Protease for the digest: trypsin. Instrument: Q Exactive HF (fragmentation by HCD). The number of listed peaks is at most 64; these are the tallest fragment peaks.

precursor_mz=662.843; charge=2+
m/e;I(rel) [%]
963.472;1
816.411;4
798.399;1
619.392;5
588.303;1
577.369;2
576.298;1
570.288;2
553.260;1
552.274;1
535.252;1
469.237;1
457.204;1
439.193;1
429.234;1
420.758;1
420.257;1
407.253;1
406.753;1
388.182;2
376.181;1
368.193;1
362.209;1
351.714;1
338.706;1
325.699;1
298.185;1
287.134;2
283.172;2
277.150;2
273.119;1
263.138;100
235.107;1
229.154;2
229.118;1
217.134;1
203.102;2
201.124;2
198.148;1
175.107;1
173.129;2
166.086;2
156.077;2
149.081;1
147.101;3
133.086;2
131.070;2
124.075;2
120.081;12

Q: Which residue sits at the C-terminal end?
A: F (phenylalanine).

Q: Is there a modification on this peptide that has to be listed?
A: Modifications to report: none.

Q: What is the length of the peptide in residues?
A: Residues: 12.

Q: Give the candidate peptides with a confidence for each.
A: TTGQSLLDFVPF
Confidence: 99%

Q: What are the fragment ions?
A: 120.08 is F immonium; 166.09 is y(1); 173.13 is SL-CO internal; 175.11 is a(2); 201.12 is SL internal; 203.10 is b(2); 229.12 is LD internal; 263.14 is y(2); 273.12 is GQS internal; 287.13 is TGQ internal; 362.21 is y(3); 388.18 is b(4); 429.23 is SLLD internal; 457.20 is b(5)-H2O; 570.29 is b(6)-H2O; 588.30 is b(6); 798.40 is b(8)-H2O; 816.41 is b(8); 963.47 is b(9)

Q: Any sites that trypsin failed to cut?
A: There are none.

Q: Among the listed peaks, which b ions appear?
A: b2, b4, b6, b8 and b9.

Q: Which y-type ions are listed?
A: y1, y2 and y3.